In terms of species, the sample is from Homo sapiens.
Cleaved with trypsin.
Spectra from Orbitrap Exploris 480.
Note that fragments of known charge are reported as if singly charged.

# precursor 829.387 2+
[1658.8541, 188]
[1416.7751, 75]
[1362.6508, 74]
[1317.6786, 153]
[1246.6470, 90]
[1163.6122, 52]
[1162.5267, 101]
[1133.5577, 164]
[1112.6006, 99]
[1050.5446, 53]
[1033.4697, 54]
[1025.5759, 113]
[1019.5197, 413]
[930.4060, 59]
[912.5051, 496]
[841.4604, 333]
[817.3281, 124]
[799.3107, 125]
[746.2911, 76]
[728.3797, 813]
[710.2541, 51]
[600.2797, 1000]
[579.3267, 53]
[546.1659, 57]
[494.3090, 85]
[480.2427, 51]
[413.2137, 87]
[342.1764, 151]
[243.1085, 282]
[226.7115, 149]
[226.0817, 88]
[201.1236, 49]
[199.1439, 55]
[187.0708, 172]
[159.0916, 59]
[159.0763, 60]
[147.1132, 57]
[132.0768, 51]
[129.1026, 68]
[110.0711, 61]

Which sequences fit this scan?
GEEDDSLAIKPPQQM - 0.99

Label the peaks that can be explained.
159.08: a2+, 187.07: b2+, 201.12: internal-SL, 546.17: b5+, 600.28: y5+, 728.38: y6+, 746.29: b7+, 799.31: b8-H2O+, 817.33: b8+, 841.46: y7+, 912.51: y8+, 930.41: b9+, 1025.58: y9+, 1112.60: y10+, 1362.65: b13-H2O+

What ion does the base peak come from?
That peak, m/z 600.2797, is y5+: the last 5 residues (PPQQM), charge 1+.